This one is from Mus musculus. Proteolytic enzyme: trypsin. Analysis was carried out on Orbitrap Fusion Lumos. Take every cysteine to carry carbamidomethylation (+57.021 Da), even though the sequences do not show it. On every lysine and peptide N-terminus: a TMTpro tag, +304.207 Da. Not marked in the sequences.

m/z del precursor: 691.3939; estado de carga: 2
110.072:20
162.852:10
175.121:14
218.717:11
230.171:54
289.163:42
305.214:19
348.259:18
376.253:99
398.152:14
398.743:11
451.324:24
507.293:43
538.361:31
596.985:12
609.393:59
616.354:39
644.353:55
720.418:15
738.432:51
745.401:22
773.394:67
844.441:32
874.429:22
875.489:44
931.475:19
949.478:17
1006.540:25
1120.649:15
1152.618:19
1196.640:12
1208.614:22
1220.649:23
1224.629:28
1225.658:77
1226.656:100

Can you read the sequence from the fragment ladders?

With a charge of 2+, the precursor at m/z 691.3939 amounts to 1380.773 Da as a neutral molecule.

y series, read from the C-terminus, starting from water plus a proton (19.018):
y1 451.324: +432.306 = K(+304.21)
y2 538.361: +87.037 = S
y3 609.393: +71.032 = A
y4 738.432: +129.039 = E
y5 875.489: +137.057 = H
y6 1006.540: +131.051 = M
From: last y ion; to: whole peptide (MH+); difference: 375.24 = A with the terminal +304.21

b series read N-terminus first; origin at a proton (1.007):
b1 376.253: +375.246 = A with the terminal +304.21
b2 507.293: +131.040 = M
b3 644.353: +137.060 = H
b4 773.394: +129.041 = E
b5 844.441: +71.047 = A
b6 931.475: +87.034 = S
Mass difference, last b ion to MH+ minus H2O: 432.29 = K(+304.21)

The spectrum matches AMHEASK, whose calculated mass is 1380.768 Da.

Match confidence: 99%
Ion assignments:
110.072 immonium H
305.214 intact tag
348.259 a1
376.253 b1
398.152 internal MHE
451.324 y1
507.293 b2
538.361 y2
609.393 y3
616.354 a3
644.353 b3
720.418 y4-18
738.432 y4
745.401 a4
773.394 b4
844.441 b5
875.489 y5
931.475 b6
1006.540 y6